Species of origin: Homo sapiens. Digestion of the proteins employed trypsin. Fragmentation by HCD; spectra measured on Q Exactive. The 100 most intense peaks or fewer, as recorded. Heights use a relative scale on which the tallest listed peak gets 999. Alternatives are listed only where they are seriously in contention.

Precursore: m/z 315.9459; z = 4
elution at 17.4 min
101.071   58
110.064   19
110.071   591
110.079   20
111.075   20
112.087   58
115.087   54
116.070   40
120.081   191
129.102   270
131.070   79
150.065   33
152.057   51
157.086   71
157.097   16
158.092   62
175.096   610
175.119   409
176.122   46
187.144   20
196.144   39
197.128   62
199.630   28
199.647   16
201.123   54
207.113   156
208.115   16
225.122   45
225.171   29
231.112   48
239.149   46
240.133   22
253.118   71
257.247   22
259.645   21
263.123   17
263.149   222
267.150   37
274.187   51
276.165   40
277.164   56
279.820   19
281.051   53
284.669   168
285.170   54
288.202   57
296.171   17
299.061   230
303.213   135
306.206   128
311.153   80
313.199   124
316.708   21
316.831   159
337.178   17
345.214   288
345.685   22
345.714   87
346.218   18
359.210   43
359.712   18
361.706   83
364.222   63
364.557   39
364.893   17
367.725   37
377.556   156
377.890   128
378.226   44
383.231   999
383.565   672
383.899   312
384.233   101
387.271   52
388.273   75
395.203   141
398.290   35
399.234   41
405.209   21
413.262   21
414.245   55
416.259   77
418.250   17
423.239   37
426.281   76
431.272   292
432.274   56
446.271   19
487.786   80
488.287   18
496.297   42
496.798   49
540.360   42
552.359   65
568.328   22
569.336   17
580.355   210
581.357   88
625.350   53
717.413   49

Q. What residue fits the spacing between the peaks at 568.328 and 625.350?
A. The observed gap, 57.022, agrees with the residue mass of glycine (G), 57.021.

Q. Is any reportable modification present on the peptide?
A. None to report.

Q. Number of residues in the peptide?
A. 11 residues in total.

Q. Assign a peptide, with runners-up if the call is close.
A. IGVRLPGHQKR - 99%

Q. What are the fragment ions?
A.
- imm Q, 101.071
- imm H, 110.071
- imm H 13C, 111.075
- imm R-NH3, 112.087
- y1-NH3+, 158.092
- y1+, 175.119
- y1+ 13C, 176.122
- y4++, 284.669
- y4++ 13C, 285.170
- y2+, 303.213
- int GVR, 313.199
- y6++, 361.706
- y9+++, 364.222
- y9+++ 13C, 364.557
- y9+++ 13C2, 364.893
- y10+++, 383.231
- y10+++ 13C, 383.565
- y10+++ 13C2, 383.899
- y10+++ 13C3, 384.233
- a4+, 398.290
- y3-H2O+, 413.262
- y3-NH3+, 414.245
- y7++, 418.250
- b4+, 426.281
- y3+, 431.272
- y3+ 13C, 432.274
- y8-NH3++, 487.786
- y8-NH3++ 13C, 488.287
- y8++, 496.297
- y8++ 13C, 496.798
- y4+, 568.328
- y4+ 13C, 569.336
- y5+, 625.350